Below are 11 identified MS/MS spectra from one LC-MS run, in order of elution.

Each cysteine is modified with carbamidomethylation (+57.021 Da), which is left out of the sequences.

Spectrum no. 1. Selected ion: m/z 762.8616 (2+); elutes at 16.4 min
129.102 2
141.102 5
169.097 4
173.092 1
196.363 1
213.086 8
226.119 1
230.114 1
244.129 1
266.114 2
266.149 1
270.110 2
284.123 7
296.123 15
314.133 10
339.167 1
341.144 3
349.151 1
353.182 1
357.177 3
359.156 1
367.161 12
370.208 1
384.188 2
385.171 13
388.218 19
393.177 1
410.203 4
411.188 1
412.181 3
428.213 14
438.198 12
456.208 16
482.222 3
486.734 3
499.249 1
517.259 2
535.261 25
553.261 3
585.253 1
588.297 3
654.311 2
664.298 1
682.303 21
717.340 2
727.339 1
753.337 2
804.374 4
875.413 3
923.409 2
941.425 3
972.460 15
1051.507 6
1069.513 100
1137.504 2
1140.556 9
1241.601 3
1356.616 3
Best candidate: APDTAPPASEAEPGSK, probability 99%
Annotated peaks: 1069.513 -> y11 | 535.261 -> y11^2 | 388.218 -> y4 | 456.208 -> b5 | 296.123 -> internal PDT-H2O | 972.460 -> y10 | 428.213 -> a5 | 385.171 -> b4 | 438.198 -> b5-H2O | 367.161 -> b4-H2O | 314.133 -> internal PDT | 1140.556 -> y12 | 213.086 -> internal PD | 284.123 -> b3 | 1051.507 -> y11-H2O | 141.102 -> a2 | 169.097 -> b2 | 804.374 -> y8 | 1356.616 -> y14 | 553.261 -> b6 | 1241.601 -> y13 | 875.413 -> y9 | 357.177 -> a4 | 588.297 -> y6 | 482.222 -> internal PDTAP | 486.734 -> y10^2 | 129.102 -> y1-H2O | 266.114 -> b3-H2O | 1137.504 -> b12 | 717.340 -> y7 | 517.259 -> y5 | 499.249 -> y5-H2O | 266.149 -> internal APP | 370.208 -> y4-H2O | 359.156 -> internal ASEA | 585.253 -> internal PASEAE | 173.092 -> internal TA | 727.339 -> y15^2 | 353.182 -> internal PPAS

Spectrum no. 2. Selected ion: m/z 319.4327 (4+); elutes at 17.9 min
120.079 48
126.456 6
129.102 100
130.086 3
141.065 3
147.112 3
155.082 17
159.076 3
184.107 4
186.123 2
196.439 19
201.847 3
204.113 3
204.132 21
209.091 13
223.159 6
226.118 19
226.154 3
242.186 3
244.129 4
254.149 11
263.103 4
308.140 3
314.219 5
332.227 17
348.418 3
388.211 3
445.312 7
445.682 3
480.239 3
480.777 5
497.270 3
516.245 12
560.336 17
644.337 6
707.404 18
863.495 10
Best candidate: ADKPGVFDLKGK, probability 99%
Annotated peaks: 129.102 -> y1-H2O | 120.079 -> F immonium | 204.132 -> y2 | 226.118 -> b5-H2O^2 | 707.404 -> y6 | 560.336 -> y5 | 332.227 -> y3 | 155.082 -> internal PG | 516.245 -> internal PGVFD | 254.149 -> internal PGV | 863.495 -> y8 | 445.312 -> y4 | 223.159 -> y4^2 | 480.777 -> y9^2 | 314.219 -> y3-H2O | 263.103 -> internal FD | 244.129 -> internal DK | 226.154 -> internal KP | 147.112 -> y1 | 130.086 -> y1-NH3 | 159.076 -> a2 | 242.186 -> internal LK | 186.123 -> y2-H2O

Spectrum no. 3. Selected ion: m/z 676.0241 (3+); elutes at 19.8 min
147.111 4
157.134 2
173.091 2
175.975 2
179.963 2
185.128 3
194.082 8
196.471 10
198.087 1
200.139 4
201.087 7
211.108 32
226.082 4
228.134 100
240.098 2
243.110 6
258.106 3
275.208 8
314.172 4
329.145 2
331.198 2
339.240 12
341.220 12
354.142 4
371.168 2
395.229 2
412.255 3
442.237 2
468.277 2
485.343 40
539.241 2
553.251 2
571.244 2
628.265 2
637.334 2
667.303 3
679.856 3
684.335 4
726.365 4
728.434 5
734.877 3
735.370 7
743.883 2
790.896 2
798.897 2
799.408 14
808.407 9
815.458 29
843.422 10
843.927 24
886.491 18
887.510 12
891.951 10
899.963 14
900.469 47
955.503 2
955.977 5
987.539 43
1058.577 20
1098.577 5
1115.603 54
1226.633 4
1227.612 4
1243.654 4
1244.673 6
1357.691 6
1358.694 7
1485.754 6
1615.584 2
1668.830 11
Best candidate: VQLAEQNQGATASNEPLKK, probability 99%
Annotated peaks: 228.134 -> b2 | 1115.603 -> y11 | 987.539 -> y9 | 485.343 -> y4 | 211.108 -> b2-NH3 | 815.458 -> y7 | 1058.577 -> y10 | 886.491 -> y8 | 899.963 -> y17^2 | 341.220 -> b3 | 339.240 -> internal PLK | 1668.830 -> y16-NH3 | 843.422 -> y16^2 | 275.208 -> y2 | 1358.694 -> y13 13C | 201.087 -> internal AE | 243.110 -> internal QN | 1357.691 -> y13 | 1485.754 -> y14 | 728.434 -> y6 | 1098.577 -> y11-NH3 | 1243.654 -> y12 | 147.111 -> y1 | 314.172 -> internal LAE | 1226.633 -> y12-NH3 | 200.139 -> a2 | 185.128 -> internal LA | 258.106 -> internal EQ | 734.877 -> y14-NH3^2 | 412.255 -> b4 | 798.897 -> y15-H2O^2 | 240.098 -> internal EQ-H2O | 371.168 -> internal QNQ | 395.229 -> b4-NH3 | 157.134 -> internal LA-CO | 329.145 -> internal AEQ | 468.277 -> internal EPLK | 173.091 -> internal AT

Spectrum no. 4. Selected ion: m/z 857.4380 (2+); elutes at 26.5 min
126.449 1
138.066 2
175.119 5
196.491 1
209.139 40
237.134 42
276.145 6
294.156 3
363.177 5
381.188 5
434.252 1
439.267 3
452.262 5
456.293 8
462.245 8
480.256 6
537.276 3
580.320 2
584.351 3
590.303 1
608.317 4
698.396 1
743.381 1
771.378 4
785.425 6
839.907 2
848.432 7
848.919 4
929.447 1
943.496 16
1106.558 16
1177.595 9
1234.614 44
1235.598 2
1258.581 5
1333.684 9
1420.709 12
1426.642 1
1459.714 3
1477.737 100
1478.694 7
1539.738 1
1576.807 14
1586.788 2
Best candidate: HVGSVGAYSASNGAPAIR, probability 99%
Annotated peaks: 1477.737 -> y16 | 1234.614 -> y13 | 237.134 -> b2 | 209.139 -> a2 | 1106.558 -> y11 | 943.496 -> y10 | 1576.807 -> y17 | 1420.709 -> y15 | 1333.684 -> y14 | 1177.595 -> y12 | 462.245 -> b5-H2O | 456.293 -> y4 | 848.432 -> p-H2O^2 | 480.256 -> b5 | 785.425 -> y8 | 276.145 -> b3-H2O | 1258.581 -> b14 | 381.188 -> b4 | 363.177 -> b4-H2O | 452.262 -> a5 | 175.119 -> y1 | 608.317 -> b7 | 771.378 -> b8 | 848.919 -> p-NH3^2 | 537.276 -> b6 | 439.267 -> y4-NH3 | 294.156 -> b3 | 584.351 -> y6 | 580.320 -> a7 | 929.447 -> b10 | 698.396 -> y7 | 590.303 -> b7-H2O | 743.381 -> a8

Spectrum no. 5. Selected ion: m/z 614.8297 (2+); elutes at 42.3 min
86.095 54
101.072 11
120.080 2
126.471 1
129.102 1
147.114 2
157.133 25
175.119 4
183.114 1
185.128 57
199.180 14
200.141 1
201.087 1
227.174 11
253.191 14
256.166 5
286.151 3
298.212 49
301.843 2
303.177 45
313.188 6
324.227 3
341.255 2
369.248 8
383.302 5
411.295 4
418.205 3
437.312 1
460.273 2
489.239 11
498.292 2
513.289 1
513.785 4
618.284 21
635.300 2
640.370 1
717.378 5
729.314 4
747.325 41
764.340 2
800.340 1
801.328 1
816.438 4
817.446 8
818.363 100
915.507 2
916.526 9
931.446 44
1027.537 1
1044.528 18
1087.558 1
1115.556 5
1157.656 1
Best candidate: LALLAEEADQR, probability 99%
Annotated peaks: 818.363 -> y7 | 185.128 -> b2 | 86.095 -> L/I immonium | 298.212 -> b3 | 303.177 -> y2 | 931.446 -> y8 | 747.325 -> y6 | 157.133 -> a2 | 618.284 -> y5 | 1044.528 -> y9 | 199.180 -> internal LL-CO | 489.239 -> y4 | 227.174 -> internal LL | 101.072 -> Q immonium | 369.248 -> internal ALLA | 383.302 -> a4 | 175.119 -> y1 | 411.295 -> b4 | 729.314 -> y6-H2O | 286.151 -> y2-NH3 | 418.205 -> y3 | 201.087 -> internal AE
Looks chimeric with: ALQVVEQAIEK (2+, m/z 614.35): 147.114 -> y1 | 313.188 -> b3 | 460.273 -> y4 | 640.370 -> b6 | 717.378 -> y6 | 915.507 -> y8

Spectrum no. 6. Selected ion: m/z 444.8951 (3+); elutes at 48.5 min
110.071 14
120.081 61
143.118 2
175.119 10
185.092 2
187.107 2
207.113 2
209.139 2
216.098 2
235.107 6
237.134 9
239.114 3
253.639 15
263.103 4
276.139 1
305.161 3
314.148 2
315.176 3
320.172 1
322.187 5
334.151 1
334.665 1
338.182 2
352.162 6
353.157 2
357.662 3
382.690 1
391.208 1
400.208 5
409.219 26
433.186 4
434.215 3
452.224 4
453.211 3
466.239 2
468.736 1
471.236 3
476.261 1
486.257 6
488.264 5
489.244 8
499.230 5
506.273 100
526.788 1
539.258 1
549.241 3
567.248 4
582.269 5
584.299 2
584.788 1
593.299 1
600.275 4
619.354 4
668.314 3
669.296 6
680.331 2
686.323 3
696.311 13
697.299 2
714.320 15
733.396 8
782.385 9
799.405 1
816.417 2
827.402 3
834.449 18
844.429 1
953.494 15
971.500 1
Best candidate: FDVHTNLPSFR, probability 99%
Annotated peaks: 506.273 -> y4 | 120.081 -> F immonium | 409.219 -> y3 | 834.449 -> y7 | 714.320 -> b6 | 953.494 -> y8-H2O | 253.639 -> y4^2 | 110.071 -> H immonium | 696.311 -> b6-H2O | 175.119 -> y1 | 237.134 -> internal VH | 733.396 -> y6 | 489.244 -> y4-NH3 | 235.107 -> a2 | 486.257 -> y8^2 | 352.162 -> internal DVH | 488.264 -> y4-H2O | 582.269 -> b5-H2O | 499.230 -> b4 | 322.187 -> y2 | 600.275 -> b5 | 452.224 -> internal VHTN | 263.103 -> b2 | 619.354 -> y5 | 471.236 -> a4 | 453.211 -> internal DVHT | 239.114 -> internal HT | 305.161 -> y2-NH3 | 686.323 -> a6 | 357.662 -> b6^2 | 827.402 -> b7 | 584.299 -> y10-H2O^2 | 185.092 -> internal PS | 697.299 -> b6-NH3 | 216.098 -> internal TN | 209.139 -> internal VH-CO | 353.157 -> internal HTN | 466.239 -> internal HTNL | 338.182 -> internal VHT | 526.788 -> y9-H2O^2 | 593.299 -> y10^2 | 971.500 -> y8 | 799.405 -> a7 | 391.208 -> y3-H2O | 320.172 -> internal VHT-H2O | 584.788 -> y10-NH3^2

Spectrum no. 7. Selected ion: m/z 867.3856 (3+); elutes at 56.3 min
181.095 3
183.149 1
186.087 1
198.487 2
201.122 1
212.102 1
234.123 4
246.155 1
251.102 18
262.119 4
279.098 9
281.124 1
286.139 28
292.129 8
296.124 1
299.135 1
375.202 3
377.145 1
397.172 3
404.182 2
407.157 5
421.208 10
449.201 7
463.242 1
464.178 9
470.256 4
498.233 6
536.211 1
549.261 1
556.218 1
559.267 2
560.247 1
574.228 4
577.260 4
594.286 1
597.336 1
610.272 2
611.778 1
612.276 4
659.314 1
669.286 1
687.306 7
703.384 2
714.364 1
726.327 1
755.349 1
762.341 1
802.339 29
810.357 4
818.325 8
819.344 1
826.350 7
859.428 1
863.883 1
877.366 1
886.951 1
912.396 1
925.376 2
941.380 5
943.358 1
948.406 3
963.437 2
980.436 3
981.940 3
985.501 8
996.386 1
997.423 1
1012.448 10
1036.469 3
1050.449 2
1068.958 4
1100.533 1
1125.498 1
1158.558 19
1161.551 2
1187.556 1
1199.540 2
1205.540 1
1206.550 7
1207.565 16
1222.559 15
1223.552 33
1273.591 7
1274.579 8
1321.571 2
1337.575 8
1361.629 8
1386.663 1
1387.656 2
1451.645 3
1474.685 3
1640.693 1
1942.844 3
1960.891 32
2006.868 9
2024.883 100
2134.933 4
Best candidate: GIDYQPGGSSGMIDPLADTDM[Oxidation]CKR, probability 90%
Annotated peaks: 286.139 -> b3 | 1158.558 -> y10-CH4SO | 1222.559 -> y10 | 1012.448 -> y19^2 | 421.208 -> a4 | 2006.868 -> y19-NH3 | 1337.575 -> y11 | 826.350 -> y6 | 449.201 -> b4 | 941.380 -> y7 | 577.260 -> b5 | 610.272 -> y4 | 1387.656 -> y12-CH4SO 13C | 611.778 -> y10^2 | 1386.663 -> y12-CH4SO | 669.286 -> y11^2 | 1125.498 -> y9 | 549.261 -> a5 | 463.242 -> y3

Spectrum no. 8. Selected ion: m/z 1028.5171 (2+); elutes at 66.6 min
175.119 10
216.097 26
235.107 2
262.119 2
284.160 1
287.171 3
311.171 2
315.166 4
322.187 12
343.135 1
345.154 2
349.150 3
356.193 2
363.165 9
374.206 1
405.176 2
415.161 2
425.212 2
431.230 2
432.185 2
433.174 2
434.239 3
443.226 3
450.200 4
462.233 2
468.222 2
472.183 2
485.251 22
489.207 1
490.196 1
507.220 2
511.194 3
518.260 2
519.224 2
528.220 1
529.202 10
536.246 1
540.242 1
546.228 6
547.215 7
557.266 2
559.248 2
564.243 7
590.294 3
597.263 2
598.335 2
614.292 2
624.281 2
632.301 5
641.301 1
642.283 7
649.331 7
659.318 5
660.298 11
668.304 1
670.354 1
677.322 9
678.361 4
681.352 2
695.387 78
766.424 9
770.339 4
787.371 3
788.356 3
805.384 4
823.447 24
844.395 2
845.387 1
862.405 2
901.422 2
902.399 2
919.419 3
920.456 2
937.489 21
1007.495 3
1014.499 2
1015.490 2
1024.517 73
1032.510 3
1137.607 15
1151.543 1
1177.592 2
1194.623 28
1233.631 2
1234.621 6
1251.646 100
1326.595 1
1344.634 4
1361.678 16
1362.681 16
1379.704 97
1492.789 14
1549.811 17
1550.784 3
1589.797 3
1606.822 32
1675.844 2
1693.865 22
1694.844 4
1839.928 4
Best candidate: TNFSGGIQGGISNGAPIYFR, probability 99%
Annotated peaks: 1251.646 -> y12 | 1379.704 -> y13 | 695.387 -> y5 | 1024.517 -> y9 | 1606.822 -> y16 | 1194.623 -> y11 | 216.097 -> b2 | 823.447 -> y7 | 485.251 -> y3 | 1693.865 -> y17 | 937.489 -> y8 | 1549.811 -> y15 | 1362.681 -> y13-NH3 | 1137.607 -> y10 | 1492.789 -> y14 | 322.187 -> y2 | 660.298 -> b7-NH3 | 175.119 -> y1 | 363.165 -> b3 | 766.424 -> y6 | 677.322 -> b7 | 547.215 -> b6-NH3 | 649.331 -> a7 | 564.243 -> b6 | 546.228 -> b6-H2O | 1234.621 -> y12-NH3 | 659.318 -> b7-H2O | 678.361 -> y5-NH3 | 805.384 -> b8 | 450.200 -> b4 | 315.166 -> internal ISN | 787.371 -> b8-H2O | 788.356 -> b8-NH3 | 349.150 -> internal NFS | 1007.495 -> y9-NH3 | 919.419 -> b10 | 1589.797 -> y16-NH3 | 1032.510 -> b11 | 432.185 -> b4-H2O | 862.405 -> b9 | 1015.490 -> b11-NH3 | 356.193 -> internal GGIQ | 1233.631 -> y12-H2O | 681.352 -> y13-H2O^2 | 902.399 -> b10-NH3 | 262.119 -> internal NF | 235.107 -> internal FS | 901.422 -> b10-H2O | 844.395 -> b9-H2O | 920.456 -> y8-NH3 | 433.174 -> b4-NH3 | 1014.499 -> b11-H2O | 507.220 -> b5 | 345.154 -> b3-H2O | 1675.844 -> y17-H2O | 598.335 -> y4 | 1177.592 -> y11-NH3 | 468.222 -> y3-NH3 | 490.196 -> b5-NH3 | 374.206 -> internal PIY | 489.207 -> b5-H2O | 536.246 -> a6

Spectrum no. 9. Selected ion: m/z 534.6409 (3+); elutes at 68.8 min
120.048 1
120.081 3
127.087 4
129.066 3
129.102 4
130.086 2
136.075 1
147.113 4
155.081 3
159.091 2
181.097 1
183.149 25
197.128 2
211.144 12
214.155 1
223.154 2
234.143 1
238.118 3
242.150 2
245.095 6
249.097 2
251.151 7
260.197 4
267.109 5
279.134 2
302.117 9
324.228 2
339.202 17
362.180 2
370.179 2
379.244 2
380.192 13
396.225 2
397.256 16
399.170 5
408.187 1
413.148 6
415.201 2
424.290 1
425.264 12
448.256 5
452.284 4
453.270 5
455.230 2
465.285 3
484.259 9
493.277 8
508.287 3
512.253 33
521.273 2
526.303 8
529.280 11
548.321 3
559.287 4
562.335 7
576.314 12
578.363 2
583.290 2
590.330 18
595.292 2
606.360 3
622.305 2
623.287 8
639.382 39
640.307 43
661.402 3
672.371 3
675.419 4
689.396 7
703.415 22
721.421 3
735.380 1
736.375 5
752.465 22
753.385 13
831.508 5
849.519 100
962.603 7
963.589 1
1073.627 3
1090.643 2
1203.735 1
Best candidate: GPM[Oxidation]PLQLPILEHLK, probability 98%
Annotated peaks: 849.519 -> y7 | 640.307 -> b6 | 639.382 -> y5 | 512.253 -> b5 | 183.149 -> internal PL-CO | 703.415 -> internal PILEHL | 752.465 -> y6 | 590.330 -> internal PILEH | 339.202 -> internal PLQ | 397.256 -> y3 | 380.192 -> internal LEH | 211.144 -> internal PL | 425.264 -> y7^2 | 576.314 -> b6-CH4SO | 484.259 -> a5 | 302.117 -> b3 | 526.303 -> y4 | 623.287 -> b6-NH3 | 493.277 -> internal ILEH | 962.603 -> y8 | 251.151 -> internal HL | 689.396 -> b7-CH4SO | 245.095 -> internal PM[Oxidation] | 448.256 -> b5-CH4SO | 399.170 -> b4 | 453.270 -> internal PILE | 736.375 -> b7-NH3 | 267.109 -> internal EH | 831.508 -> y7-H2O | 452.284 -> internal PLQL | 147.113 -> y1 | 127.087 -> a2 | 260.197 -> y2 | 129.102 -> y1-H2O | 1073.627 -> y9-NH3 | 508.287 -> y4-H2O | 238.118 -> b3-CH4SO | 155.081 -> b2 | 130.086 -> y1-NH3 | 622.305 -> b6-H2O | 242.150 -> internal LQ | 223.154 -> internal HL-CO | 362.180 -> internal LEH-H2O | 583.290 -> internal PM[Oxidation]PLQ | 324.228 -> internal LPI | 455.230 -> internal PM[Oxidation]PL | 379.244 -> y3-H2O | 249.097 -> internal EH-H2O | 214.155 -> internal LQ-CO | 1203.735 -> y10 | 735.380 -> b7-H2O

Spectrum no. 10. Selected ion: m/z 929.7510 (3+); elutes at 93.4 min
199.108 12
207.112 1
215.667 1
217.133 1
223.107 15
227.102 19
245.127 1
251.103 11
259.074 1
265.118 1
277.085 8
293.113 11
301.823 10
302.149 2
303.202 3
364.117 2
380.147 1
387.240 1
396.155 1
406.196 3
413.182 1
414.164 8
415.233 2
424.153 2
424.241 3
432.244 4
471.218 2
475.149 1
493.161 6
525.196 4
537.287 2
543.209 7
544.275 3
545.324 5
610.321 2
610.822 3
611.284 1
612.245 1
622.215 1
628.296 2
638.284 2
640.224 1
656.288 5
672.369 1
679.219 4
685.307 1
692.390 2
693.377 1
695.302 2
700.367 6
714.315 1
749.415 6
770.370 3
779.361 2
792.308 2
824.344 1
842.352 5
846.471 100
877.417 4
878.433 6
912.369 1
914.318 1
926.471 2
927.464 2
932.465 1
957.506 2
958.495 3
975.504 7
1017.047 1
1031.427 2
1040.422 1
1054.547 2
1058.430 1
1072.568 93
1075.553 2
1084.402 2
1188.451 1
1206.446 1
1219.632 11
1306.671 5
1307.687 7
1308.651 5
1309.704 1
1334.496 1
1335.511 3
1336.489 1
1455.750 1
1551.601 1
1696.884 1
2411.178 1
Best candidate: SYYELGESEM[Oxidation]EFSFPEPGFLEGVK, probability 99%
Annotated peaks: 846.471 -> y8 | 1072.568 -> y10 | 227.102 -> internal PE | 223.107 -> a2 | 199.108 -> internal PE-CO | 1219.632 -> y11 | 293.113 -> internal YE | 251.103 -> b2 | 414.164 -> b3 | 277.085 -> internal EM[Oxidation] | 543.209 -> b4 | 975.504 -> y9 | 493.161 -> internal ESEM[Oxidation] | 749.415 -> y7 | 656.288 -> b5 | 842.352 -> b7 | 1306.671 -> y12 | 545.324 -> y5 | 432.244 -> y4 | 525.196 -> b4-H2O | 406.196 -> internal YEL | 303.202 -> y3 | 544.275 -> internal PGFLE | 958.495 -> y9-NH3 | 1054.547 -> y10-H2O | 364.117 -> internal SEM[Oxidation] | 628.296 -> a5 | 692.390 -> y6 | 610.321 -> y11^2 | 302.149 -> internal PGF | 415.233 -> internal PGFL | 424.153 -> internal M[Oxidation]EF | 638.284 -> b5-H2O | 695.302 -> b6-H2O | 957.506 -> y9-H2O | 1040.422 -> b9-H2O | 824.344 -> b7-H2O | 217.133 -> internal FP-CO | 259.074 -> internal EM[Oxidation]-H2O | 1058.430 -> b9 | 1334.496 -> b11 | 245.127 -> internal FP | 396.155 -> b3-H2O | 265.118 -> internal YE-CO

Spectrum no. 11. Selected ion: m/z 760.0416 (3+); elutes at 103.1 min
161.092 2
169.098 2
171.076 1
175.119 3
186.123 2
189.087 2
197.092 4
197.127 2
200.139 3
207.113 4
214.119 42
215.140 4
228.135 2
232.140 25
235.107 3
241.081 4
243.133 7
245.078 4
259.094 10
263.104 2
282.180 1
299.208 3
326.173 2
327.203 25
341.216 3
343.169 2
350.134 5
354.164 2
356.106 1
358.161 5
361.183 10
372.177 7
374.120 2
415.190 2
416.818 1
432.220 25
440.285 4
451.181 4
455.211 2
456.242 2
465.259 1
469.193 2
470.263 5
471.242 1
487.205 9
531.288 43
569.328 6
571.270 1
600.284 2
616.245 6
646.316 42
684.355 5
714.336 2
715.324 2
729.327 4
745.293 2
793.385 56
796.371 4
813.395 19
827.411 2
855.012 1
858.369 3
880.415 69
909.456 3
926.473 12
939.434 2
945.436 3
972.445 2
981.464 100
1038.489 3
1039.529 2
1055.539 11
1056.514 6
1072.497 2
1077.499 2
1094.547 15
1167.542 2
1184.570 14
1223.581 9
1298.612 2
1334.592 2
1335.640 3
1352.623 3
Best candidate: VNILEDEIEEITSFDVAEGR, probability 99%
Annotated peaks: 981.464 -> y9 | 880.415 -> y8 | 793.385 -> y7 | 531.288 -> y5 | 646.316 -> y6 | 214.119 -> b2 | 327.203 -> b3 | 232.140 -> y2 | 432.220 -> y4 | 813.395 -> b7 | 1094.547 -> y10 | 1184.570 -> b10 | 361.183 -> y3 | 259.094 -> internal EE | 1223.581 -> y11 | 487.205 -> internal LEDE | 372.177 -> internal EIE | 243.133 -> internal LE | 569.328 -> b5 | 358.161 -> internal LED | 684.355 -> b6 | 470.263 -> internal NILE | 350.134 -> internal SFD | 796.371 -> b7-NH3 | 451.181 -> internal TSFD | 241.081 -> internal EE-H2O | 207.113 -> internal SF-CO | 245.078 -> internal ED | 197.092 -> b2-NH3 | 440.285 -> b4 | 215.140 -> internal IT | 175.119 -> y1 | 1352.623 -> y12 | 200.139 -> internal NI-CO | 299.208 -> a3 | 235.107 -> internal SF | 909.456 -> b8-NH3 | 1038.489 -> b9-NH3 | 341.216 -> internal NIL | 228.135 -> internal NI | 161.092 -> internal TS-CO | 1167.542 -> b10-NH3 | 354.164 -> internal EIE-H2O | 189.087 -> internal TS | 374.120 -> internal EDE | 263.104 -> internal FD | 415.190 -> y4-NH3 | 197.127 -> internal IT-H2O | 343.169 -> y3-H2O | 186.123 -> a2 | 356.106 -> internal EDE-H2O | 471.242 -> internal ILED | 171.076 -> internal TS-H2O

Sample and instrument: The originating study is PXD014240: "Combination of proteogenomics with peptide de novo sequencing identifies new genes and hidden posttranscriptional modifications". Taxon: Sordaria macrospora. Experimental condition: strain: R19027 (wild type); genotype: wild type; genome: PRJNA391581; material: mycelium; time: 7 days; medium: BMM liquid medium; method: trypsin digestion, pH 8. The digesting enzyme was trypsin.